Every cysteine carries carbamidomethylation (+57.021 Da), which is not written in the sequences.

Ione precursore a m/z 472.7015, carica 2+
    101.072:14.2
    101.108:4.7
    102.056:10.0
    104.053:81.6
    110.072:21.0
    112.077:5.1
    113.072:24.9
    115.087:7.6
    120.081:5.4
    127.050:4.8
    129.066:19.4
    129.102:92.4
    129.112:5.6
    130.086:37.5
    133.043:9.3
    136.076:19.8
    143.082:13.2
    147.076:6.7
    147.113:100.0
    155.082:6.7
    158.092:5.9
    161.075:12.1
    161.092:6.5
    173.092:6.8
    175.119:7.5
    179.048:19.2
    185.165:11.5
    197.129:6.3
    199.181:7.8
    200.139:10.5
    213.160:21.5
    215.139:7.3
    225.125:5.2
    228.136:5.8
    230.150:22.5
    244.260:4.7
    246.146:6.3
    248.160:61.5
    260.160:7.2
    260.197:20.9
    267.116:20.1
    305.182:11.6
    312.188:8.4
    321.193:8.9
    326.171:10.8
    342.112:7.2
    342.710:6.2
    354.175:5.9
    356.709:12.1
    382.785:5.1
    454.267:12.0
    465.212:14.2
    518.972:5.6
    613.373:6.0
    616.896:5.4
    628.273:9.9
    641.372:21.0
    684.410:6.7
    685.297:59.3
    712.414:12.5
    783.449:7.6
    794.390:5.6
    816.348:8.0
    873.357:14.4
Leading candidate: AGMGYCGTK
Conf.: 0.99
Modified residues: only the fixed ones
Formula: C38H61N11O13S2
Calculated mass: 943.3892 Da
Error: -0.8 ppm
Observed mass: 943.388 Da
Stretches of unproven order: none
Ions assigned: 147.113 y1, 248.160 y2, 305.182 y3, 465.212 y4, 628.273 y5, 685.297 y6, 873.357 y8, 129.066 b2, 129.102 y1-H2O, 130.086 y1-NH3, 230.150 y2-H2O, 101.072 a2, 101.108 imm. K, 104.053 imm. M, 133.043 imm. C(cam), 136.076 imm. Y

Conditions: Protease used: trypsin. How were the spectra acquired? On Q Exactive HF, using HCD.